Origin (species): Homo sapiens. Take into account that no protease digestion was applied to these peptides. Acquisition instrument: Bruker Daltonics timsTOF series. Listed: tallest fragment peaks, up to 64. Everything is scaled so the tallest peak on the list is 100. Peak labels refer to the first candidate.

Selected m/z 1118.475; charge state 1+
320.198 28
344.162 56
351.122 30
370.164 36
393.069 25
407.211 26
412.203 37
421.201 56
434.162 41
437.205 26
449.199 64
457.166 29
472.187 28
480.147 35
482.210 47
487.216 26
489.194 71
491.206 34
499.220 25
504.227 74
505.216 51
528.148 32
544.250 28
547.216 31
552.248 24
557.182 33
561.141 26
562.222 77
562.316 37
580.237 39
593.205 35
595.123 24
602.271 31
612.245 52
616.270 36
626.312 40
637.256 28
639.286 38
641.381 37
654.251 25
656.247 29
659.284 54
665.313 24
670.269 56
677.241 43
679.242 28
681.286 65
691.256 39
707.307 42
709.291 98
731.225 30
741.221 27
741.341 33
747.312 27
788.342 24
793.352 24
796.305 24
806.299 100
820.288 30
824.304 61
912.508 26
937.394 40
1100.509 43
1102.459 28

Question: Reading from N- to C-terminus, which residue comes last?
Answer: Tyrosine, i.e. Y.

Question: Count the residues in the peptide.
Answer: Peptide length = 9 residues.

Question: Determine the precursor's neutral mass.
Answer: Using (m/z − 1.00728) × 1, the mass is 1117.468 Da.

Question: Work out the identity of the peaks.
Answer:
a4: 421.201
b4: 449.199
internal MEDL: 489.194
a5: 552.248
b5-H2O: 562.222
b5: 580.237
y5: 670.269
a7: 796.305
b7-H2O: 806.299
b7: 824.304
b8: 937.394

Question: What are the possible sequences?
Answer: FSDVMEDLY [highly likely]